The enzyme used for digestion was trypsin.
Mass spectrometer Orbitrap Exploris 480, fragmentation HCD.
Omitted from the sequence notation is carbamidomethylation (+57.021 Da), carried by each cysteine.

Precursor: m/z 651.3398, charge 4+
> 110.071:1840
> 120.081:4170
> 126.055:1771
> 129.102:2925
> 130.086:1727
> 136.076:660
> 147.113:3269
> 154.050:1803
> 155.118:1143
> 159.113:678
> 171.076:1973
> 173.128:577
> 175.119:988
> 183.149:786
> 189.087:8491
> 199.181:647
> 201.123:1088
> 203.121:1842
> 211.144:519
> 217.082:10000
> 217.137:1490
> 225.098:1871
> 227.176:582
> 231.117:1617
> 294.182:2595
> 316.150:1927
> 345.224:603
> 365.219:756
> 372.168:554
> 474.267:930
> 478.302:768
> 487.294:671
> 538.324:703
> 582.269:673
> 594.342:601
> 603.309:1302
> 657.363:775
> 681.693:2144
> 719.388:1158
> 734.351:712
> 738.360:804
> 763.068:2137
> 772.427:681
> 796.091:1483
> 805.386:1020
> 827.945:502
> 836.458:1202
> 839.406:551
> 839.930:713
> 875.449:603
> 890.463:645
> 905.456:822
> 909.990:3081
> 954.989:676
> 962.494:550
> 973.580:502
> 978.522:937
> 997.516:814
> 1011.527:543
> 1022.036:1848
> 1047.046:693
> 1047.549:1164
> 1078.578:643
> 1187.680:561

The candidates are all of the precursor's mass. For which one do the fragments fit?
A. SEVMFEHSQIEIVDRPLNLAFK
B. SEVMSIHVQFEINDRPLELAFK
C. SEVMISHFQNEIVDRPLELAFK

Select C (SEVMISHFQNEIVDRPLELAFK). Matches among the b and y ions: 10 for A, 14 for B and 20 for C.

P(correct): 0.99
Annotated peaks: 110.07 imm H | 120.08 imm F | 129.10 y1-18 | 130.09 y1-17 | 147.11 y1 | 173.13 internal IS-28 | 183.15 internal PL-28 | 189.09 a2 | 201.12 internal IS | 203.12 internal VM-28 | 211.14 internal PL | 217.08 b2 | 225.10 internal SH | 231.12 internal VM | 294.18 y2 | 316.15 b3 | 365.22 y3 | 372.17 internal SHF | 478.30 y4 | 487.29 y8^2 | 594.34 y10^2 | 681.69 y17^3 | 719.39 y18^3 | 763.07 y19^3 | 772.43 y13^2 | 796.09 y20^3 | 827.95 y14-17^2 | 836.46 y14^2 | 909.99 y15^2 | 973.58 y8 | 978.52 y16^2 | 1022.04 y17^2 | 1078.58 y18^2 | 1187.68 y10